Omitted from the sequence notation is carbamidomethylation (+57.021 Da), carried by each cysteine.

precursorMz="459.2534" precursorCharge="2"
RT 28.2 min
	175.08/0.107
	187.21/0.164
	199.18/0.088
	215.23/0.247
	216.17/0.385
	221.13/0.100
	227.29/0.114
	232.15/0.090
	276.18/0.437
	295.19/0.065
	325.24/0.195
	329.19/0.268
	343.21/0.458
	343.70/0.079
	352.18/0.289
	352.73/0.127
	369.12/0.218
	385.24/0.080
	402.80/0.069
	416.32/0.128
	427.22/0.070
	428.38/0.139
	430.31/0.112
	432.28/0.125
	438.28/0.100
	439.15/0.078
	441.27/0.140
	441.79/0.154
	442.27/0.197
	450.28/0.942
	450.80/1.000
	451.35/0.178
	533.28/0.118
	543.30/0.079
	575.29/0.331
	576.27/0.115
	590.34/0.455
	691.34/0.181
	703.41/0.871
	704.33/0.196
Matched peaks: 175.08 = y1+ +R, 343.21 = y3+ +PA, 430.31 = y4+ +S, 543.30 = y5+ +L, 276.18 = b3+ +TSS, 575.29 = b6+ +VLS, 325.24 = y3-H2O+, 450.28 = precursor-H2O++, 576.27 = b6+ 13C
Candidate: TSSVLSPAR
Confidence: medium, 70%
Lower-ranked matches: LTLSAEQR [very low, 10%]; anything else [very low, 20%]
Measured neutral mass: 916.492 Da

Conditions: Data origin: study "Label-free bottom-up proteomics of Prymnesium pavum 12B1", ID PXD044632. The sample under study is from Prymnesium parvum. Bottom-up label-free proteomics of the haptophyte alga Prymnesium parvum strain 12B1, aimed at finding tryptic peptides that confirm expression of the putative giant PKZILLA polyketide synthase proteins. One cell pellet was digested and injected three times as technical replicates. Conditions of this sample: strain: 12B1; material: lyophilized cell pellet; extract: tryptic peptides (urea/SDS lysate). For digestion, trypsin was used. Recorded with CID fragmentation (instrument: Orbitrap Fusion). MS2 resolution: low (0.5 m/z tolerance).